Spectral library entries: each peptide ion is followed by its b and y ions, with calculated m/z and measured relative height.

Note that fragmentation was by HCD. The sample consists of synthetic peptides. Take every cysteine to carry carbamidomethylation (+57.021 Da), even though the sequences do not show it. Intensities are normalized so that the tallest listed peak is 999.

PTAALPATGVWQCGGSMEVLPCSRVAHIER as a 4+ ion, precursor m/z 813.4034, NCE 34
175.12/564 (y1)
199.11/210 (b2)
270.14/177 (b3)
341.18/398 (b4)
454.27/274 (b5)
612.82/360 (y10^2+)
669.36/201 (y11^2+)
718.89/245 (y12^2+)
780.43/271 (b9)
783.41/402 (y13^2+)
848.93/185 (y14^2+)
879.49/278 (b10)
892.45/376 (y15^2+)
920.96/323 (y16^2+)
949.47/675 (y17^2+)
1029.49/999 (y18^2+)
1093.52/332 (y19^2+)
1186.56/281 (y20^2+)

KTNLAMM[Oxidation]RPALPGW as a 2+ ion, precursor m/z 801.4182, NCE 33
205.10/223 (y1)
230.15/102 (b2)
262.12/276 (y2)
344.19/55 (b3)
359.17/999 (y3)
457.28/63 (b4)
472.24/71 (y8^2+)
472.26/71 (y4)
528.31/81 (b5)
565.79/57 (b10^2+)
622.34/104 (b11^2+)
640.35/28 (y6)
659.35/24 (b6)
699.37/26 (b13^2+)
796.45/103 (y7)
943.48/62 (y8)
962.49/21 (b8)
1074.52/95 (y9)
1130.58/31 (b10)
1145.56/135 (y10)
1243.66/101 (b11)
1258.64/27 (y11)
1372.69/26 (y12)
1473.73/21 (y13)

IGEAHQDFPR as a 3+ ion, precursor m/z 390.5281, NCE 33
171.11/46 (b2)
175.12/172 (y1)
272.17/243 (y2)
400.20/724 (y6^2+)
419.24/745 (y3)
435.71/269 (y7^2+)
500.24/45 (y8^2+)
528.75/379 (y9^2+)
534.27/394 (y4)
662.33/999 (y5)
799.38/281 (y6)
870.42/153 (y7)

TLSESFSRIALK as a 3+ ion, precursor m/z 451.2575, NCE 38
147.11/999 (y1)
215.14/638 (b2)
260.20/248 (y2)
331.23/56 (y3)
417.76/68 (y7^2+)
569.32/98 (y10^2+)
687.45/524 (y6)
834.52/367 (y7)
921.55/909 (y8)

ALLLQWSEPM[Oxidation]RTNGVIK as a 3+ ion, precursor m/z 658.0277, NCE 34
147.11/456 (y1)
185.13/999 (b2)
260.20/339 (y2)
298.21/624 (b3)
411.30/50 (b4)
516.29/229 (y9^2+)
580.81/74 (y10^2+)
624.32/353 (y11^2+)
671.35/46 (b11^2+)
717.36/598 (y12^2+)
781.39/452 (y13^2+)
837.94/450 (y14^2+)
894.48/193 (y15^2+)
1031.57/209 (y9)
1247.64/117 (y11)
1433.72/51 (y12)

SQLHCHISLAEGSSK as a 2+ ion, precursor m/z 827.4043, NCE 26
147.11/211 (y1)
216.10/360 (b2)
234.14/132 (y2)
321.18/147 (y3)
329.18/106 (b3)
378.20/625 (y4)
466.24/346 (b4)
507.24/207 (y5)
578.28/462 (y6)
626.27/365 (b5)
663.32/999 (y12^2+)
667.32/112 (b12^2+)
691.36/199 (y7)
719.86/950 (y13^2+)
754.35/127 (b14^2+)
778.39/759 (y8)
876.41/486 (b7)
891.48/178 (y9)
1028.54/646 (y10)
1076.53/316 (b9)
1147.57/445 (b10)
1188.57/718 (y11)
1276.61/556 (b11)
1333.63/115 (b12)

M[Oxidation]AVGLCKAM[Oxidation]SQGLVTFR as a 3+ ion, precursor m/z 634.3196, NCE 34
175.12/281 (y1)
219.08/999 (b2)
318.15/759 (b3)
322.19/128 (y2)
375.17/65 (b4)
423.24/423 (y3)
454.25/11 (y8^2+)
488.25/24 (b5)
497.73/11 (b9^2+)
522.30/395 (y4)
527.77/11 (y9^2+)
541.25/13 (b10^2+)
627.34/236 (y11^2+)
635.39/135 (y5)
692.41/799 (y6)
707.35/337 (y12^2+)
763.89/88 (y13^2+)
776.38/41 (b7)
792.41/489 (y14^2+)
820.47/277 (y7)
841.94/247 (y15^2+)
847.42/50 (b8)
877.46/70 (y16^2+)
907.50/534 (y8)
1054.54/207 (y9)
1125.57/317 (y10)
1253.67/85 (y11)
1413.70/35 (y12)